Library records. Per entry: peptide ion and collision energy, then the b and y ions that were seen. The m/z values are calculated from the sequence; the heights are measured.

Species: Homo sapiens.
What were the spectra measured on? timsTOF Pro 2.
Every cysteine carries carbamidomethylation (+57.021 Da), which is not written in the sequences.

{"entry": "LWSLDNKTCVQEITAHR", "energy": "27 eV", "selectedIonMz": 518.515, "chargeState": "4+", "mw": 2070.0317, "peak_list": [[299.177, 50.8, "y_5^2+"], [300.171, 52.0, "b_2"], [500.287, 46.8, "b_4"], [557.277, 42.8, "y_9^2+"], [607.801, 32.9, "y_10^2+"], [671.848, 100.0, "y_11^2+"], [729.357, 46.8, "b_6"], [737.853, 22.2, "b_12^2+"], [786.383, 27.0, "y_13^2+"], [880.438, 22.6, "b_15^2+"], [953.516, 45.2, "y_8"], [1342.690, 27.8, "y_11"]]}

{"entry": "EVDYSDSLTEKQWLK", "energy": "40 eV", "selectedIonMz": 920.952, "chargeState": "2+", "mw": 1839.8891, "peak_list": [[344.145, 85.0, "b_3"], [446.276, 85.7, "y_3"], [507.209, 55.7, "b_4"], [574.335, 100.0, "y_4"], [709.268, 69.3, "b_6"], [831.472, 43.6, "y_6"], [1045.604, 40.0, "y_8"], [1247.663, 30.7, "y_10"], [1694.791, 22.1, "b_14"]]}

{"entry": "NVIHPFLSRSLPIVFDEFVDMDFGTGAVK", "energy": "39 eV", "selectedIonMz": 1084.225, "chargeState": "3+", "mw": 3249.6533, "peak_list": [[464.262, 64.3, "b_4"], [576.320, 86.1, "b_10^2+"], [679.377, 31.8, "y_7"], [737.930, 40.4, "b_13^2+"], [794.404, 40.4, "y_8"], [925.445, 28.5, "y_9"], [983.033, 78.1, "b_17^2+"], [1040.472, 67.5, "y_10"], [1163.615, 100.0, "b_20^2+"], [1172.088, 47.7, "y_21^2+"], [1286.609, 63.6, "y_12"], [1388.694, 80.1, "b_24^2+"], [1394.207, 69.5, "y_25^2+"], [1462.736, 53.7, "y_26^2+"], [1552.781, 55.0, "b_28^2+"]]}

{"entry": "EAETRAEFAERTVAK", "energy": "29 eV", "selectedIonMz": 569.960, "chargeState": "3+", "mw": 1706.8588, "peak_list": [[287.687, 79.9, "y_5^2+"], [352.208, 78.6, "y_6^2+"], [461.261, 100.0, "y_8^2+"], [503.235, 78.6, "b_9^2+"], [689.875, 43.4, "y_12^2+"], [696.331, 98.7, "b_12^2+"], [703.410, 64.2, "y_6"], [745.865, 30.8, "b_13^2+"], [754.397, 67.3, "y_13^2+"], [781.384, 80.5, "b_14^2+"], [787.358, 21.4, "b_7"], [789.915, 52.8, "y_14^2+"], [934.427, 54.7, "b_8"]]}

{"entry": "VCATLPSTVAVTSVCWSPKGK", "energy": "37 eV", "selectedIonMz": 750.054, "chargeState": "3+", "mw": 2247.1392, "peak_list": [[260.106, 42.1, "b_2"], [331.143, 35.1, "b_3"], [332.229, 26.2, "y_3"], [429.282, 100.0, "y_4"], [432.191, 24.4, "b_4"], [481.250, 18.8, "y_8^2+"], [516.314, 53.5, "y_5"], [545.275, 34.7, "b_5"], [660.342, 21.4, "y_12^2+"], [702.393, 19.9, "y_6"], [830.408, 35.4, "b_8"], [852.443, 67.9, "y_16^2+"], [862.424, 21.0, "y_7"], [908.985, 39.8, "y_17^2+"], [959.509, 50.2, "y_18^2+"], [961.492, 21.4, "y_8"], [995.027, 35.4, "y_19^2+"], [1000.513, 8.1, "b_10"], [1048.524, 7.8, "y_9"], [1051.524, 25.1, "b_20^2+"], [1075.043, 33.6, "y_20^2+"], [1099.582, 17.0, "b_11"], [1149.572, 43.9, "y_10"], [1248.641, 25.5, "y_11"], [1319.678, 34.7, "y_12"], [1606.826, 18.4, "y_15"]]}

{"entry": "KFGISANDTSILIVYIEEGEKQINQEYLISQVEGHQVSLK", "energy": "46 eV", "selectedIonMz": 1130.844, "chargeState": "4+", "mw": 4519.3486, "peak_list": [[347.229, 68.4, "y_3"], [446.276, 57.1, "b_4"], [606.323, 69.9, "y_11^2+"], [624.335, 94.7, "b_12^2+"], [662.865, 68.4, "y_12^2+"], [680.877, 72.2, "b_13^2+"], [730.411, 100.0, "b_14^2+"], [897.479, 62.4, "y_8"], [996.547, 67.7, "y_9"], [1211.638, 50.4, "y_11"], [1218.636, 65.4, "b_22^2+"], [1235.651, 62.4, "y_21^2+"], [1275.178, 49.6, "b_23^2+"], [1332.200, 63.9, "b_24^2+"]]}

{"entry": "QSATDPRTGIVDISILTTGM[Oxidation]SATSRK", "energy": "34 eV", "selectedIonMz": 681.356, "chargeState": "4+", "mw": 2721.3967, "peak_list": [[216.098, 56.2, "b_2"], [388.183, 42.0, "b_4"], [477.737, 78.4, "y_9^2+"], [514.262, 100.0, "b_10^2+"], [528.261, 73.4, "y_10^2+"], [584.803, 24.1, "y_11^2+"], [649.363, 28.4, "y_6"], [677.852, 67.3, "b_13^2+"], [684.861, 54.3, "y_13^2+"], [741.403, 58.0, "y_14^2+"], [853.420, 39.5, "y_8"], [884.976, 27.8, "b_17^2+"], [935.499, 69.8, "b_18^2+"], [954.467, 41.4, "y_9"], [1055.515, 46.9, "y_10"], [1116.562, 35.8, "b_22^2+"], [1168.599, 14.2, "y_11"]]}

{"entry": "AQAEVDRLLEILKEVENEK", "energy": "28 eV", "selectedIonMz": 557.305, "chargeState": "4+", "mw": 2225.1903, "peak_list": [[390.198, 39.9, "y_3"], [494.769, 100.0, "y_8^2+"], [519.241, 47.6, "y_4"], [551.311, 45.2, "y_9^2+"], [676.383, 94.0, "b_12^2+"], [747.352, 51.8, "y_6"], [875.447, 44.0, "y_7"], [1125.590, 5.4, "b_10"], [1230.658, 51.2, "y_10"]]}

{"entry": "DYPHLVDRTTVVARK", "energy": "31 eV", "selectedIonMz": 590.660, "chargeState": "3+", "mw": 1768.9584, "peak_list": [[279.098, 17.5, "b_2"], [374.251, 19.6, "y_3"], [376.150, 21.5, "b_3"], [420.698, 26.6, "b_7^2+"], [465.796, 22.9, "y_8^2+"], [473.319, 33.2, "y_4"], [498.749, 2.1, "b_8^2+"], [513.209, 26.9, "b_4"], [549.272, 66.8, "b_9^2+"], [572.388, 22.7, "y_5"], [572.844, 68.5, "y_10^2+"], [599.796, 17.8, "b_10^2+"], [629.385, 44.2, "y_11^2+"], [673.436, 20.6, "y_6"], [697.915, 100.0, "y_12^2+"], [746.441, 73.4, "y_13^2+"], [774.483, 23.8, "y_7"], [812.434, 19.2, "b_14^2+"], [827.973, 18.2, "y_14^2+"], [840.389, 4.4, "b_7"], [930.584, 20.6, "y_8"]]}

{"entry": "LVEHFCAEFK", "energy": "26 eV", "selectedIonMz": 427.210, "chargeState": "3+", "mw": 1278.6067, "peak_list": [[294.181, 77.8, "y_2"], [423.224, 66.7, "y_3"], [469.713, 100.0, "y_7^2+"], [494.261, 58.2, "y_4"], [534.234, 75.1, "y_8^2+"], [583.769, 98.7, "y_9^2+"], [654.292, 55.6, "y_5"], [801.360, 73.2, "y_6"], [857.397, 31.4, "b_7"], [938.419, 63.4, "y_7"]]}